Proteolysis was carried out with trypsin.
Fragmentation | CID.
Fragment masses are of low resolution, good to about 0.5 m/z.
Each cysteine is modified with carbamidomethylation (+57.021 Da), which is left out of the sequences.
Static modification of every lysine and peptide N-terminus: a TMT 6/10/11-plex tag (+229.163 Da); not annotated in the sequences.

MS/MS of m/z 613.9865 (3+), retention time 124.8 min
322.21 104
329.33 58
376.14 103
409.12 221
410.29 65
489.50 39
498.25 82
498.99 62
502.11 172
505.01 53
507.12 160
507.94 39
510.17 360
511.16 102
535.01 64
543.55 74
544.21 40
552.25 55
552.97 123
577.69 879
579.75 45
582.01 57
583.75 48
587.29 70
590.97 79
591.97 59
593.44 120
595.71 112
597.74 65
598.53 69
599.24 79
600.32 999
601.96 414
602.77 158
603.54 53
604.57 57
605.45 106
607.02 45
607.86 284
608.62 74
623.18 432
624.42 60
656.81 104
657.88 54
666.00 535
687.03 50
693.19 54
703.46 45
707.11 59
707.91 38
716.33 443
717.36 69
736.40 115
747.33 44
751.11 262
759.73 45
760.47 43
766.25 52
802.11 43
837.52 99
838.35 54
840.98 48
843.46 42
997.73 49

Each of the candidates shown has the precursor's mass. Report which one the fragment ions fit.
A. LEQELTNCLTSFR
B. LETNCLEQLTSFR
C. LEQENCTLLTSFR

LEQENCTLLTSFR, candidate C.

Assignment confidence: very high, 99%
Explained peaks: {"322.21": "y2", "409.12": "y3", "410.29": "y3 isotope", "502.11": "b6++", "510.17": "y4", "511.16": "y4 isotope", "552.97": "b7++", "600.32": "b3", "605.45": "y5-H2O", "623.18": "y5", "656.81": "b9-H2O++", "666.00": "b9++", "716.33": "b10++", "736.40": "y6", "751.11": "b11-H2O++", "837.52": "y7", "838.35": "y7 isotope", "843.46": "b5"}